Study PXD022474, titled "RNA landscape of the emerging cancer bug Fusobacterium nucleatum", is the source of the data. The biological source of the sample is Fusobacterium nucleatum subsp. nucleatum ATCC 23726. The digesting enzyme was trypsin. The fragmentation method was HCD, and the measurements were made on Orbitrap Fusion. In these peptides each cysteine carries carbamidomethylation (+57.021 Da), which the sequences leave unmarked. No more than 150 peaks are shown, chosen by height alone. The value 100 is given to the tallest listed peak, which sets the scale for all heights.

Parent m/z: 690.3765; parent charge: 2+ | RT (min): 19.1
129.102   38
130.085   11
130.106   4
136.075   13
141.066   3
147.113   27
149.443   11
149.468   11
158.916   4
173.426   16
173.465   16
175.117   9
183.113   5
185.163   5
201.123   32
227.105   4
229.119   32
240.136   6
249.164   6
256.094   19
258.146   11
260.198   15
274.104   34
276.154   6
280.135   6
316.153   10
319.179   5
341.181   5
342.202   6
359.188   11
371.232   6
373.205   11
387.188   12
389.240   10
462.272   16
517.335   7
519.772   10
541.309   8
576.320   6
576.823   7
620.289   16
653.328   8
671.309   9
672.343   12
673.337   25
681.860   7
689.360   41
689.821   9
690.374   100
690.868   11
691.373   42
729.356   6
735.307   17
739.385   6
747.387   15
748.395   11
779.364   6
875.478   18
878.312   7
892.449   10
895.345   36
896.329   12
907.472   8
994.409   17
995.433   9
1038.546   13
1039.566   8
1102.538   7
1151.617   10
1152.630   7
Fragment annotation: y1 +K (147.113) | y2 +I (260.198) | y3 +E (389.240) | y4 +K (517.335) | y6 +DD (747.387) | y7 +K (875.478) | y8 +Y (1038.546) | y8 2+ (519.772) | y9 +L (1151.617) | y9 2+ (576.320) | b2 +EV (229.119) | b3 +L (342.202) | y1-H2O (129.102) | y1-NH3 (130.085) | y3-H2O (371.232) | b9-H2O (1102.538) | a2 (201.123) | precursor-NH3 2+ (681.860) | precursor 2+ (690.374) | imm Y (136.075) | y1-H2O isotope (130.106) | y9 2+ isotope (576.823) | y6 isotope (748.395) | y9 isotope (1152.630)
Top hit: EVLYKDDKEIK (confidence 99%)
Mods: none
Explained intensity: 42%
Bonds covered: 8 of 10
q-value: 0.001
Protein match: MORN repeat protein (HMPREF0397_2085, D5RFV0)
Position in protein: 330-340
Organism: Fusobacterium nucleatum
Neutral mass: 1378.738 Da
Residues the ladder does not order: E1-V2
Likely interfering peptide: ASDLVCDNCAQK/2 at m/z 690.80, with b3 (274.104) | b4 (387.188) | y6 (735.307) | y8 (994.409)